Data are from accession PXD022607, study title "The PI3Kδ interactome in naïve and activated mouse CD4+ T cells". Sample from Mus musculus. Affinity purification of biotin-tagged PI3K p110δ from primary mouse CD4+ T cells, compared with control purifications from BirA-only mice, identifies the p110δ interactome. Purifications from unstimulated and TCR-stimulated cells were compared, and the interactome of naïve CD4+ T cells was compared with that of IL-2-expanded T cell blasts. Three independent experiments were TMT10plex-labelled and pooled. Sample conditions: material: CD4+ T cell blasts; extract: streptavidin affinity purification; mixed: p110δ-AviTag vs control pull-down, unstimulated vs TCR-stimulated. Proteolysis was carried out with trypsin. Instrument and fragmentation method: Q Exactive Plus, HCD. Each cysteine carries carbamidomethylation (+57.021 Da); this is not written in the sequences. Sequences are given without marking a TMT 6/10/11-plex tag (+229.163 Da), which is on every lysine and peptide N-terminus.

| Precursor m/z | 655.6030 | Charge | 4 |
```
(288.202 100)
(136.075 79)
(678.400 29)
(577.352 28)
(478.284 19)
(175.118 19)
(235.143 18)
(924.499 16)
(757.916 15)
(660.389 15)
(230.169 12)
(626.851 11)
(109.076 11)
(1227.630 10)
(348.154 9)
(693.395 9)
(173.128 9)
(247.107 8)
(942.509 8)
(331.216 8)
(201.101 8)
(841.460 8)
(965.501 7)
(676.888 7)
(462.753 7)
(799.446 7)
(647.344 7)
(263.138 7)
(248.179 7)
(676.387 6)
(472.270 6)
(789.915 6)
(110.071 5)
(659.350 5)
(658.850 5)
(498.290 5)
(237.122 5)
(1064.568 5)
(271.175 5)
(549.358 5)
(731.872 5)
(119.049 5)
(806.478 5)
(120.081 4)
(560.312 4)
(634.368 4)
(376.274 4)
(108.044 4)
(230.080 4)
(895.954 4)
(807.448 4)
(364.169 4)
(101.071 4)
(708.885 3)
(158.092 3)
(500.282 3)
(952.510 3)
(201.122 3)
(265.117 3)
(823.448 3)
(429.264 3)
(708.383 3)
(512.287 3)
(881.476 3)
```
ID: TFVTYTVYVSM[+15.9949]IALERPDLR - 99%
Chemical formula: C117[13C]4H192N27[15N]O34S | Calculated monoisotopic mass: 2618.3981 Da | Error: -5.8 ppm | Intensity explained: 76% | Bond coverage: 12 of 19 | Protein: 26S proteasome non-ATPase regulatory subunit 6 (Psmd6, Q99JI4) | Residues: 218-237 | Species: Mus musculus
Assignments:
m/z 120.081: imm F
m/z 136.075: imm Y
m/z 158.092: y1-NH3
m/z 173.128: int VT-CO
m/z 175.118: y1
m/z 201.122: int VT
m/z 230.169: whole tag
m/z 235.143: int VY-CO
m/z 237.122: int TY-CO
m/z 247.107: int TY-H2O
m/z 263.138: int VY
m/z 265.117: int TY
m/z 271.175: y2-NH3
m/z 288.202: y2
m/z 331.216: b1
m/z 478.284: b2
m/z 500.282: y4
m/z 549.358: a3
m/z 577.352: b3
m/z 626.851: y11-CH4SO 2+
m/z 658.850: y11 2+
m/z 659.350: y11 2+ iso1
m/z 660.389: b4-H2O
m/z 676.387: y12-CH4SO 2+
m/z 676.888: y12-CH4SO 2+ iso1
m/z 678.400: b4
m/z 708.383: y12 2+
m/z 708.885: y12 2+ iso1
m/z 757.916: y13-CH4SO 2+
m/z 789.915: y13 2+
m/z 823.448: b5-H2O
m/z 841.460: b5
m/z 881.476: y7-NH3
m/z 924.499: b6-H2O
m/z 942.509: b6
m/z 952.510: y8-NH3